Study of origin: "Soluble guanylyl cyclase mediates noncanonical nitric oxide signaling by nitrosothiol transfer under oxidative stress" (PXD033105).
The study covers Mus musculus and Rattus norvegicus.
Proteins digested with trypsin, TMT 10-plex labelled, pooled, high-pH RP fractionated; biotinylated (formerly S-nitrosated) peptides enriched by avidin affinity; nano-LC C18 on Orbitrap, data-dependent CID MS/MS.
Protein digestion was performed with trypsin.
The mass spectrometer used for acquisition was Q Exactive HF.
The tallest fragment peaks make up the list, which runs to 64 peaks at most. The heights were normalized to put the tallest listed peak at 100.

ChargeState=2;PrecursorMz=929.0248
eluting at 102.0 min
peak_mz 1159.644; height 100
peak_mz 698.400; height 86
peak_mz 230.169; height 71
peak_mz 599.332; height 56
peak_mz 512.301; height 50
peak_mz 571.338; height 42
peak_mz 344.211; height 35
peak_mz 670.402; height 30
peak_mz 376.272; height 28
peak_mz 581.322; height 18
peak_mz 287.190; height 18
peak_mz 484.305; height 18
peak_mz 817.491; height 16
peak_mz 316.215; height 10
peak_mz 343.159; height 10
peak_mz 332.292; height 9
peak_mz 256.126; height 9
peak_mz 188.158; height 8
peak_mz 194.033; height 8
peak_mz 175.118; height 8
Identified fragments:
376.27,y1 +K(+229.16)
817.49,y6
1159.64,y10
287.19,b1 +(+229.16)-G
344.21,b2 +G
512.30,b4 +PA
599.33,b5 +S
698.40,b6 +V
581.32,b5-H2O
316.22,a2
484.31,a4
571.34,a5
670.40,a6
256.13,internal PAS
343.16,internal PSAS
230.17,cleaved tag
Potential peptides: {"(+229.16)-GGPASVPSASPGTSVK(+229.16)": "90%"}
Formula: C75[13C]8H139N19[15N]2O26 | Monoisotopic mass: 1856.0409 Da | Precursor mass error: -3.2 ppm | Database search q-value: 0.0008 | Observed mass: 1856.035 Da